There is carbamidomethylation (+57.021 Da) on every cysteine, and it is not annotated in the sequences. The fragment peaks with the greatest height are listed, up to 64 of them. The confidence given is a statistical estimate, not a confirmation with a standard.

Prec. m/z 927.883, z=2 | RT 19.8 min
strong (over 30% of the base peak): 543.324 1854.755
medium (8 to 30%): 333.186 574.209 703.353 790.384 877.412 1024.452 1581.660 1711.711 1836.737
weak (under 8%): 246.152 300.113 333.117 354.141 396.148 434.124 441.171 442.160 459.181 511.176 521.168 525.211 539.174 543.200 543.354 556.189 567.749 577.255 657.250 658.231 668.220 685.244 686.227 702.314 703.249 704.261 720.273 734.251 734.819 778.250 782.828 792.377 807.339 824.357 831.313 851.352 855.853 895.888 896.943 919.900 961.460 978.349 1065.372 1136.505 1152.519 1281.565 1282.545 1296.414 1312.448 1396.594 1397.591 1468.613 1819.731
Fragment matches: y(2) +AR = 246.152, y(3) +S = 333.186, y(5) +PL = 543.324, y(6) +C = 703.353, y(7) +S = 790.384, y(8) +S = 877.412, y(9) +M(ox) = 1024.452, y(10) +Q = 1152.519, y(11) +E = 1281.565, y(12) +D = 1396.594, y(14) +NA = 1581.660, y(15)++ +E = 855.853, b(5) = 459.181, b(6) +D = 574.209, b(7) +E = 703.249, b(8) +Q = 831.313, b(9) +M(ox) = 978.349, b(10) +S = 1065.372, b(12) +SC = 1312.448, y(10)-H2O++ = 567.749, y(14)-NH3++ = 782.828, b(5)-H2O = 441.171, b(5)-NH3 = 442.160, b(6)-H2O = 556.189, b(7)-H2O = 685.244, b(7)-NH3 = 686.227, prec = 1854.755
Putative peptide: GSENADEQM(ox)SSCPLSAR
Probability correct: 0.99
Other possibilities: n/a
Chemical formula: C70H115N23O32S2
Calculated monoisotopic mass: 1853.7520 Da
Share of listed intensity explained: 72%
Bond coverage: 12 of 16
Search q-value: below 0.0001
Residues whose order the peaks leave open: G1-S2, N4-A5, P13-L14, A16-R17

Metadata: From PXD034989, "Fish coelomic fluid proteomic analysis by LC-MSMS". The proteins underwent trypsin digestion. Measured on timsTOF Pro.